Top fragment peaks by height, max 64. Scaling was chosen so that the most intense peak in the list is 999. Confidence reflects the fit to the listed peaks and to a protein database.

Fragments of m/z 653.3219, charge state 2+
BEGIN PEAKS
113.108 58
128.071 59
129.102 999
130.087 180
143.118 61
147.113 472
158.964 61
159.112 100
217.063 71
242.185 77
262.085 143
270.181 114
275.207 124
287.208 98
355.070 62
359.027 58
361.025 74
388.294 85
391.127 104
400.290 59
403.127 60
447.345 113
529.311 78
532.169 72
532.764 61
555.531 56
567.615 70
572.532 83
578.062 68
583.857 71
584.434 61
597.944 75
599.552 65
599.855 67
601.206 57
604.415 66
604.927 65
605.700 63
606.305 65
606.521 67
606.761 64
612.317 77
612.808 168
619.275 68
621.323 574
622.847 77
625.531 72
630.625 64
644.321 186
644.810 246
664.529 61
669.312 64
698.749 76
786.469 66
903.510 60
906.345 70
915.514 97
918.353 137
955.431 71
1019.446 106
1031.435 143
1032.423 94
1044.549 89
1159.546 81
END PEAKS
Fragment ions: 147.113 [y1], 275.207 [y2], 388.294 [y3], 903.510 [y7], 403.127 [b3], 532.169 [b4], 918.353 [b7], 1031.435 [b8], 1159.546 [b9], 129.102 [y1-H2O], 130.087 [y1-NH3], 644.321 [precursor-H2O++], 644.810 [precursor-NH3++]
Putative IDs: {"[+27.9949]-MNEEKEELKK": "90%"}
Share of listed intensity explained: 39%
Cleavages seen: 5 of 9
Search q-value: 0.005
Order taken from the database: M1-E3, K5-E7

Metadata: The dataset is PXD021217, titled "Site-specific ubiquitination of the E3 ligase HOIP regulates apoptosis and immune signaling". The sample originates from Homo sapiens. Sample conditions: strain: HEK293T; material: cells; extract: GST-linear TUBE pulldown, in-gel tryptic digest. Proteolytic enzyme: trypsin. Which instrument and fragmentation? Q Exactive and HCD.